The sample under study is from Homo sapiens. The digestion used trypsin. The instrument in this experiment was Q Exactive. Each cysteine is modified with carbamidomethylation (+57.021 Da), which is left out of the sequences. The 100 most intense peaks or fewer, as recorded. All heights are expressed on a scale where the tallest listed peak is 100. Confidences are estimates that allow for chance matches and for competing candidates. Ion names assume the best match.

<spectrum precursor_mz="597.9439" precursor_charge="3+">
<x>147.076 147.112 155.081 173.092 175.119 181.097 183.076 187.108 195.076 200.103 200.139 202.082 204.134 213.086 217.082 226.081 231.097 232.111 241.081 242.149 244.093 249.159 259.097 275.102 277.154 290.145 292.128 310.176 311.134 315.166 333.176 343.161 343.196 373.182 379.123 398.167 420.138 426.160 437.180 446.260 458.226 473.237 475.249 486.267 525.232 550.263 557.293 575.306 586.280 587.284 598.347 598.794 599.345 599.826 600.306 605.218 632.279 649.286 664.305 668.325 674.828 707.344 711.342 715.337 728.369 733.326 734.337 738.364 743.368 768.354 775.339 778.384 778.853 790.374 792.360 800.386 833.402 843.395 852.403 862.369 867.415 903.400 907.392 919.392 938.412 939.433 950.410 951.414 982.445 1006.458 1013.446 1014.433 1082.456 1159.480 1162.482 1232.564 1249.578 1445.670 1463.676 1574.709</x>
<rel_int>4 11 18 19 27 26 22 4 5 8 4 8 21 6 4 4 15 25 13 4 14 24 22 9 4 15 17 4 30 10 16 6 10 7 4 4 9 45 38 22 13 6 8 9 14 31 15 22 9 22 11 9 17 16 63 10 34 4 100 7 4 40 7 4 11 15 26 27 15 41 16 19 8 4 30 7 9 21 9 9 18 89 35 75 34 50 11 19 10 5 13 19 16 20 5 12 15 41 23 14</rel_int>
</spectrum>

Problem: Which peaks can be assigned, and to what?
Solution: y1 175.119 | y2 290.145 | y3 437.180 | y4 550.263 | y5 664.305 | y6 792.360 | y7 907.392 | y8 1006.458 | y10 1249.578 | y11 2+ 674.828 | y12 1463.676 | y3-CH4SO 373.182 | y4-CH4SO 486.267 | y5-CH4SO 600.306 | y6-CH4SO 728.369 | y6-NH3 775.339 | y7-CH4SO 843.395 | y10-NH3 1232.564 | y12-H2O 1445.670 | y13-NH3 1574.709 | b2-H2O 183.076 | b3-H2O 311.134 | b4-H2O 426.160 | b5-H2O 525.232 | b7-H2O 768.354 | b8-H2O 867.415 | b9-H2O 982.445 | a2 173.092 | internal QDV 343.161 | internal DVK 343.196 | internal DVKD 458.226

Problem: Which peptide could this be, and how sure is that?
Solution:
- EAQDVKDVDQNLM(+15.99)DR: 99%